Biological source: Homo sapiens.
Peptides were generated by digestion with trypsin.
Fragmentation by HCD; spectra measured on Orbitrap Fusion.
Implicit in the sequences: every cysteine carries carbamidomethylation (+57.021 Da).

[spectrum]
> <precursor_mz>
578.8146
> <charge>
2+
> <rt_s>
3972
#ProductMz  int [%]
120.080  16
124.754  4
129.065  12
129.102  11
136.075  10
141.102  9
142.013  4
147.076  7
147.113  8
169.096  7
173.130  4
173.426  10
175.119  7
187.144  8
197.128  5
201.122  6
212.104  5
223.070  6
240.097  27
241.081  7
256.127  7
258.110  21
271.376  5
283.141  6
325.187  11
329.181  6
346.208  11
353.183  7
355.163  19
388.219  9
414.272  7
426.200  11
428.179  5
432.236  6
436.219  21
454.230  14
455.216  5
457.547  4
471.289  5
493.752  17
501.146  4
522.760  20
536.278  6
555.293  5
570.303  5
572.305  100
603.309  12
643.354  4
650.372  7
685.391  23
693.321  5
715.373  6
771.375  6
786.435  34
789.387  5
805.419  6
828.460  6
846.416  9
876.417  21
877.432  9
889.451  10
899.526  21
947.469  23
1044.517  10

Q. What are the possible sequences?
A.
  EQITLPEQAK | 0.99

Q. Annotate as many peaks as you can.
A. 129.10 y1-18, 147.11 y1, 201.12 y2-17, 240.10 b2-18, 241.08 b2-17, 258.11 b2, 329.18 y3-17, 346.21 y3, 353.18 b3-18, 355.16 PEQ internal, 426.20 PEQA internal, 454.23 b4-18, 455.22 b4-17, 570.30 precursor-17^2+, 572.31 y5, 685.39 y6, 786.44 y7, 899.53 y8